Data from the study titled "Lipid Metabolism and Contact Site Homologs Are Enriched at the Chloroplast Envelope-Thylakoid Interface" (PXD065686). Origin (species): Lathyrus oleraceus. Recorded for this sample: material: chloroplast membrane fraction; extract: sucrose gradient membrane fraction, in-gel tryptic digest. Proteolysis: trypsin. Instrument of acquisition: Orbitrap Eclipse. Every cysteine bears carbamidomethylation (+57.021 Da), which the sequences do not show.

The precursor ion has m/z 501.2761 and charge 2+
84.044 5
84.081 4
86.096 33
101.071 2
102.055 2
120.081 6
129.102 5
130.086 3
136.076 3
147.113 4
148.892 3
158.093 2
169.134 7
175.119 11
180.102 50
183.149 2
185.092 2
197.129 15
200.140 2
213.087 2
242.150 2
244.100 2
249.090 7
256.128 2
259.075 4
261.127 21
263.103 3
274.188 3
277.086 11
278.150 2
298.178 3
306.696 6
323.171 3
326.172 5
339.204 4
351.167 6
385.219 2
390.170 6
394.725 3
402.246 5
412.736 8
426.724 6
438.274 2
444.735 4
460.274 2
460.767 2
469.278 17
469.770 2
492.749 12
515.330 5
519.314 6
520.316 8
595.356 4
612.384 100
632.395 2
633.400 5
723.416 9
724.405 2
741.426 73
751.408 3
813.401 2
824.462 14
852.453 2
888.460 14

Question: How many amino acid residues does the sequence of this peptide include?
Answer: The peptide is 8 residues long.

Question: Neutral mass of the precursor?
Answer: The neutral mass is 1000.538 Da, from (m/z − 1.00728) × 2.

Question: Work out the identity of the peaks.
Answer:
84.044  imm. E-H2O
86.096  imm. L/I
101.071  imm. Q
102.055  imm. E
158.093  y1-NH3
175.119  y1
197.129  b2-CH4SO
242.150  internal-LQ
249.090  internal-M(ox)E-CO
259.075  internal-M(ox)E-H2O
261.127  b2
274.188  y2
277.086  internal-M(ox)E
306.696  y5++
326.172  b3-CH4SO
339.204  internal-PLQ
385.219  y3-NH3
390.170  b3
402.246  y3
412.736  y7-CH4SO++
438.274  internal-PLQV
444.735  y7++
469.278  prec-CH4SO++
515.330  y4
595.356  y5-NH3
612.384  y5
723.416  y6-H2O
724.405  y6-NH3
741.426  y6
824.462  y7-CH4SO
888.460  y7

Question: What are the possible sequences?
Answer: IM(ox)EPLQVR, probability 0.99